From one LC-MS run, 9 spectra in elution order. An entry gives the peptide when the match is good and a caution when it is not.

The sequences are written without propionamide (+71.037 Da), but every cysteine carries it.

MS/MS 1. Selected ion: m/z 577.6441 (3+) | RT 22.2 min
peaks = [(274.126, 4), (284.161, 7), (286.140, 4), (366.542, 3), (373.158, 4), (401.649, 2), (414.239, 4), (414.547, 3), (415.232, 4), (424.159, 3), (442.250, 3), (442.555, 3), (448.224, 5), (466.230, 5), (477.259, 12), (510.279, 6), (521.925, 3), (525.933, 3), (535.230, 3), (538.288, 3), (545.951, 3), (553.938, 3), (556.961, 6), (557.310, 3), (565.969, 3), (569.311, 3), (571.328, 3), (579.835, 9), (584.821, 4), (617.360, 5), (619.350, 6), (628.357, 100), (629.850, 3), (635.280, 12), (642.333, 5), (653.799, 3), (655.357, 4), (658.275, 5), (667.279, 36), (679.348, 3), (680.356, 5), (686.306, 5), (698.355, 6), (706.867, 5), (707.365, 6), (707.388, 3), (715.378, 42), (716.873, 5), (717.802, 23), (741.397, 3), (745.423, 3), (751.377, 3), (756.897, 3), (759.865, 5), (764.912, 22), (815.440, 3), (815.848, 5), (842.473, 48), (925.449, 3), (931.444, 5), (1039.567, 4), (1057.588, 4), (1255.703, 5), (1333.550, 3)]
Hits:
1. TTVCPTSKPQTQGLAK, probability 0.99
PTMs: only the fixed ones; Bond coverage: 9 of 15; Order not shown by the fragments: S7-K8, T11-K16
Peak labels: 617.360: y6 | 745.423: y7 | 842.473: y8 | 1057.588: y10 | 579.835: y11^2+ | 1255.703: y12 | 628.357: y12^2+ | 715.378: y13^2+ | 764.912: y14^2+ | 510.279: y14^3+ | 815.440: y15^2+ | 619.350: y12-18^2+ | 706.867: y13-17^2+ | 284.161: b3-18 | 286.140: int(PTS) | 373.158: int(CPT) | 414.239: int(PTSK) | 707.365: y13-17^2+ M+1

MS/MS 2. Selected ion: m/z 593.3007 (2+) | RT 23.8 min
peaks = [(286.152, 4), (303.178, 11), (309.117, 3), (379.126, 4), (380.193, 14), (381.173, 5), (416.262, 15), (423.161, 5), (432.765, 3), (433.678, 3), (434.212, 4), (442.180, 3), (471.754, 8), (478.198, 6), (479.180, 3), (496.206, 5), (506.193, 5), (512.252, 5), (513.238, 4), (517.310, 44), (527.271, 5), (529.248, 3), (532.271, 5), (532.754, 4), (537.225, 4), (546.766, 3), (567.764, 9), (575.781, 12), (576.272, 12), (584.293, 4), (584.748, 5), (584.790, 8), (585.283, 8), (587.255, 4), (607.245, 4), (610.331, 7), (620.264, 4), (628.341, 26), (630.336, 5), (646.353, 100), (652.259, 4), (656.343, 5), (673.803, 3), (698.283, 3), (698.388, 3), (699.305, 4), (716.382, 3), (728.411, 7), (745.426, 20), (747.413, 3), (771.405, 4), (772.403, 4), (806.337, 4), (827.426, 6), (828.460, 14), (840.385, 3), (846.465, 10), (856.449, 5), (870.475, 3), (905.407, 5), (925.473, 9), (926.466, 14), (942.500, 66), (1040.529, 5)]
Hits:
1. DQNT(-h2o)VETLQR, probability 0.90
PTMs: dehydration on T4; Bond coverage: 7 of 9; Order not shown by the fragments: D1-Q2, Q9-R10
Peak labels: 303.178: y2 | 416.262: y3 | 517.310: y4 | 646.353: y5 | 745.426: y6 | 828.460: y7 | 942.500: y8 | 471.754: y8^2+ | 286.152: y2-17 | 628.341: y5-18 | 925.473: y8-17 | 527.271: y9-17^2+ | 423.161: b4-18 | 652.259: b6-17 | 584.293: parent-18^2+ | 584.790: parent-17^2+

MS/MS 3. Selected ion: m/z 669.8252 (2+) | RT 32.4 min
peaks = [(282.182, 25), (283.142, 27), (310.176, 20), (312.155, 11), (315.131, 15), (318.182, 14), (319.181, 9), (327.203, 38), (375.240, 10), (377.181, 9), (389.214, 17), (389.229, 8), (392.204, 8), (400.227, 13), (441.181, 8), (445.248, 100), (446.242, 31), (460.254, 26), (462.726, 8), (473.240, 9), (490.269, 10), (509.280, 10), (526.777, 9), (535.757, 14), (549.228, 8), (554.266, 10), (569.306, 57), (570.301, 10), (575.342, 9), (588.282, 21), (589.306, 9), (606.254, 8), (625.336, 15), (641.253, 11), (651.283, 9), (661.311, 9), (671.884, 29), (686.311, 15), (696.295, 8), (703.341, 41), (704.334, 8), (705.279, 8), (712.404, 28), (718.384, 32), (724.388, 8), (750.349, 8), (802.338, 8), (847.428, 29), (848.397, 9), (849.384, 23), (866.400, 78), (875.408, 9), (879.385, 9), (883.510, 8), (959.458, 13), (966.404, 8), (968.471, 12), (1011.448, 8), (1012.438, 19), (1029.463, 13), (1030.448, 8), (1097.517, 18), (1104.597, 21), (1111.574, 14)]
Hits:
1. IN(-nh3)VYYNEAAGNK, probability 0.70
Peak labels: 318.182: y3 | 389.214: y4 | 460.254: y5 | 703.341: y7 | 866.400: y8 | 1029.463: y9 | 310.176: b3 | 473.240: b4 | 750.349: b6 | 879.385: b7 | 686.311: y7-17 | 848.397: y8-18 | 849.384: y8-17 | 1011.448: y9-18 | 1012.438: y9-17 | 282.182: a3 | 445.248: a4 | 661.311: parent-17^2+ | 315.131: int(NEA)

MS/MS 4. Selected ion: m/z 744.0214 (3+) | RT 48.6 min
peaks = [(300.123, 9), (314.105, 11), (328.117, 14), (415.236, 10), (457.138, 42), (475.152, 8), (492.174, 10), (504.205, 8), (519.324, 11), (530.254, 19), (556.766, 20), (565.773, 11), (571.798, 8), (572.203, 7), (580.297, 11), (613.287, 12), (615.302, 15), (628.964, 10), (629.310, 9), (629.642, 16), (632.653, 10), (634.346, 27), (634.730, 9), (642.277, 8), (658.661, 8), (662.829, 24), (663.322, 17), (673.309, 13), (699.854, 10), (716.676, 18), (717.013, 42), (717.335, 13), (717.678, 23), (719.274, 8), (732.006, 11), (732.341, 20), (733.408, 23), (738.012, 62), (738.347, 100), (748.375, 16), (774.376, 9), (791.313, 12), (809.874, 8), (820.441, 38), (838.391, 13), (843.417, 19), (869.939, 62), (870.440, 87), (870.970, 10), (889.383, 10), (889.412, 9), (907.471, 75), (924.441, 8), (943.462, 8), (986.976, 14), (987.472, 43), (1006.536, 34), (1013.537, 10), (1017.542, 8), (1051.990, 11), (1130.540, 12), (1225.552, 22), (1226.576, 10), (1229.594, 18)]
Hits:
1. QESM(ox)PFAVVGSDKEYQVN(deam)GK, probability 0.80
2. QESM(ox)PFAVVGSDKEYQ(deam)VNGK, probability 0.05
Peak labels under the best match: 838.391: y7 | 1225.552: y11 | 613.287: y11^2+ | 662.829: y12^2+ | 869.939: y16^2+ | 943.462: y17^2+ | 986.976: y18^2+ | 492.174: b4 | 328.117: b3-17 | 475.152: b4-17 | 572.203: b5-17 | 719.274: b6-17 | 889.383: b8-17 | 987.472: b9-18 | 738.012: parent-18^3+ | 738.347: parent-17^3+ | 415.236: int(PFAV) | 870.440: y16^2+ M+1

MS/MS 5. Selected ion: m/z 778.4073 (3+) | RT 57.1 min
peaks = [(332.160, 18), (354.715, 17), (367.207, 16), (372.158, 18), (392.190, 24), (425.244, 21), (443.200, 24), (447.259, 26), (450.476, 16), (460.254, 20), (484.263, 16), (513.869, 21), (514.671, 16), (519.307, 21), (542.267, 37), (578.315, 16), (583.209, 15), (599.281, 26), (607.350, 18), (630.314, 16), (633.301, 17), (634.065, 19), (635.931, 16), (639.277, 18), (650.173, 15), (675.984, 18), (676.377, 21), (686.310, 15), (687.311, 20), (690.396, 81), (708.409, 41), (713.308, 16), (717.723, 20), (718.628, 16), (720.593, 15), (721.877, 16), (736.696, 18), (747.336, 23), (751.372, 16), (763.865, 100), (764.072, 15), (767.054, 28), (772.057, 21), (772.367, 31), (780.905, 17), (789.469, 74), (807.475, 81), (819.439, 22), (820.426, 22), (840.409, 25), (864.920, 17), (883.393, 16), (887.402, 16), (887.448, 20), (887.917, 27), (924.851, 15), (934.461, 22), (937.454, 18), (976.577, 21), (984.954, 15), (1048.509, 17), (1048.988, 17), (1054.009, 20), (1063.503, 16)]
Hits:
1. VHSAVITVPAYFNDSQR(cit)QATK, probability 0.35
Peak labels: 447.259: y4 | 819.439: y7 | 934.461: y8 | 1048.509: y9 | 763.865: y13^2+ | 607.350: b6 | 708.409: b7 | 807.475: b8 | 690.396: b7-18 | 789.469: b8-18 | 332.160: int(PAY)

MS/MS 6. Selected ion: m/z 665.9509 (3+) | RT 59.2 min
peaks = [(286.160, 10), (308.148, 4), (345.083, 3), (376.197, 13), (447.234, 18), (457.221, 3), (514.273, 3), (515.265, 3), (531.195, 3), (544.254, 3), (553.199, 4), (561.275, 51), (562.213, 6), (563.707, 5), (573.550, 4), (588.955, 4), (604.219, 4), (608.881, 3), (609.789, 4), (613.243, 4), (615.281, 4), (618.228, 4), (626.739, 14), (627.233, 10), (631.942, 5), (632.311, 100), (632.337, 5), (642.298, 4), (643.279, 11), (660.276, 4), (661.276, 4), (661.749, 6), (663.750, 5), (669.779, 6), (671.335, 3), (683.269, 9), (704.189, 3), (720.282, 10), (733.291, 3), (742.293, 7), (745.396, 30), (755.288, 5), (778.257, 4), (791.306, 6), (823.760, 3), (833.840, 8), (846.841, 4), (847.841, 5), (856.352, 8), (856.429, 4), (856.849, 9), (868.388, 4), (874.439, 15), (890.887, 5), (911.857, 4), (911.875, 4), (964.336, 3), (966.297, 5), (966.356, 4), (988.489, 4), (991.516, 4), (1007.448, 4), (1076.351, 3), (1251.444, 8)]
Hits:
1. VWLDPNETNEIANANSR with an iron(III) ion in place of three protons (+52.911 Da); the site is not settled, probability 0.90
Peak labels: 376.197: y3 | 447.234: y4 | 561.275: y5 | 632.311: y6 | 745.396: y7 | 874.439: y8 | 988.489: y9 | 609.789: y11^2+ | 286.160: b2 | 1251.444: b10 | 544.254: y5-17 | 615.281: y6-17 | 308.148: y6-17^2+ | 856.429: y8-18 | 846.841: y15-18^2+ | 660.276: parent-17^3+

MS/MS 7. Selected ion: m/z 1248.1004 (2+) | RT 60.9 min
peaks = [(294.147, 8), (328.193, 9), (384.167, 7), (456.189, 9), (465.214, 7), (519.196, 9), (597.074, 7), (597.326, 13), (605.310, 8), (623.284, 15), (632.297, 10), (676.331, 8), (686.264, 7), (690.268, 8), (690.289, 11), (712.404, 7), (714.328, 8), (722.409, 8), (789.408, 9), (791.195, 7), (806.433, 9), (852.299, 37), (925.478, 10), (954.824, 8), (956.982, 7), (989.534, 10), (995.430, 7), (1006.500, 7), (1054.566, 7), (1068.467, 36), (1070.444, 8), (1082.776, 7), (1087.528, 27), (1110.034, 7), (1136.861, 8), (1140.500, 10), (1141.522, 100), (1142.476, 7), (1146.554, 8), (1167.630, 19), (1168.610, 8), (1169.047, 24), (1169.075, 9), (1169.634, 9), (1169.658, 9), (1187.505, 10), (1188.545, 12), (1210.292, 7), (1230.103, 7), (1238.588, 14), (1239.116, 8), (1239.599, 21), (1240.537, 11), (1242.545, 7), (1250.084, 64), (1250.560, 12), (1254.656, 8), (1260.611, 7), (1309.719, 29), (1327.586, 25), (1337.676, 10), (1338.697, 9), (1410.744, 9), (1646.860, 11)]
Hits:
1. VIPATDLSEQISTAGTEASGTGNM(ox)K with an M+1 precursor, probability 0.85
PTMs: oxidation on M24; Bond coverage: 8 of 24; Order not shown by the fragments: V1-I2, P3-D6, L7-I11, T13-A14, G15-S19, G20-T21, G22-N23, M24-K25
Peak labels: 294.147: y2 | 465.214: y4 | 623.284: y6 | 1068.467: y11 | 1327.586: y14 | 1141.522: y23^2+ | 597.326: b6 | 1167.630: b11 | 1254.656: b12

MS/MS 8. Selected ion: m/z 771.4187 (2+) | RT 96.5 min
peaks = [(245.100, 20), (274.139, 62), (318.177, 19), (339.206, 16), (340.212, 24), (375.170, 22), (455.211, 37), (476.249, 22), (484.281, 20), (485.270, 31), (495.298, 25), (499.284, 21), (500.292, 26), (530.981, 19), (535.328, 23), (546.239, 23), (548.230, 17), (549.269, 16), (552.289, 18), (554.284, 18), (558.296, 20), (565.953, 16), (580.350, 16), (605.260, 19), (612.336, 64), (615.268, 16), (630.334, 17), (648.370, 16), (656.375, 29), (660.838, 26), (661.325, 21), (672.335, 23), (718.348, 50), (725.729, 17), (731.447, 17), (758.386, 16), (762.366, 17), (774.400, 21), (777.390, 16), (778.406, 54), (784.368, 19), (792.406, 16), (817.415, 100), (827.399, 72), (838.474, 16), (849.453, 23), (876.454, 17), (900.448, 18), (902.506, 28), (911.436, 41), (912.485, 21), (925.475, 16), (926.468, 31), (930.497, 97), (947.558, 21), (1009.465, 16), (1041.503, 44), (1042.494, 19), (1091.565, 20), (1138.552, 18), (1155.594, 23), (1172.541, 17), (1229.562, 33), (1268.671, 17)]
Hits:
1. GVLVDEFGLPQIPAS, probability 0.70
Peak labels: 274.139: y3 | 612.336: y6 | 484.281: b5 | 817.415: b8 | 930.497: b9 | 1155.594: b11 | 1268.671: b12 | 912.485: b9-18 | 902.506: a9

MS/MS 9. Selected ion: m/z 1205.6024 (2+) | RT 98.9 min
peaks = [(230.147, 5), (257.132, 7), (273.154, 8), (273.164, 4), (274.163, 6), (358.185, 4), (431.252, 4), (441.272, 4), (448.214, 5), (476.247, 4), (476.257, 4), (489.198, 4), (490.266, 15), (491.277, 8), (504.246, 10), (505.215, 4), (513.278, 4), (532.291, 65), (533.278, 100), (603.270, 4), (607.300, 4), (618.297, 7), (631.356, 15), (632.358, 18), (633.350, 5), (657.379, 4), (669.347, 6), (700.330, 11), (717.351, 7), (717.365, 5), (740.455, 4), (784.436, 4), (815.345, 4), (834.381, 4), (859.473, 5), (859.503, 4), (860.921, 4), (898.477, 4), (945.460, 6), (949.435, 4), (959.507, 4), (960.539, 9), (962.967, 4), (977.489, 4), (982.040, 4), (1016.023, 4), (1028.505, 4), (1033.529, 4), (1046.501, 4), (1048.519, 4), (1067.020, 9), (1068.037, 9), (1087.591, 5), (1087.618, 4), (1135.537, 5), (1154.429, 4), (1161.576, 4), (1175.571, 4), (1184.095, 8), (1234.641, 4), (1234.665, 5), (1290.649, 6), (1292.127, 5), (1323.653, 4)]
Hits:
1. FDGALNVDLTEFQTNLVPYPR with an M+1 precursor, probability 0.20
2. FDGALNVDLTEFQTN(deam)LVPYPR, probability 0.10
Peak labels under the best match: 532.291: y4 | 631.356: y5 | 1087.591: y9 | 1234.665: y10 | 504.246: b5 | 618.297: b6 | 717.351: b7 | 945.460: b9 | 1046.501: b10 | 1175.571: b11 | 700.330: b7-17 | 815.345: b8-17 | 1028.505: b10-18 | 632.358: y5 M+1

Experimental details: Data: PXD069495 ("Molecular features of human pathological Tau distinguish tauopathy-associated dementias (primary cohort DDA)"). Source species: Homo sapiens. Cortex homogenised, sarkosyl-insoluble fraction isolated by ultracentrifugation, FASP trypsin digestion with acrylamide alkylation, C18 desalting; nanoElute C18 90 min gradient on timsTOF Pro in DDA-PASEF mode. Digested with trypsin. Measured on timsTOF Pro.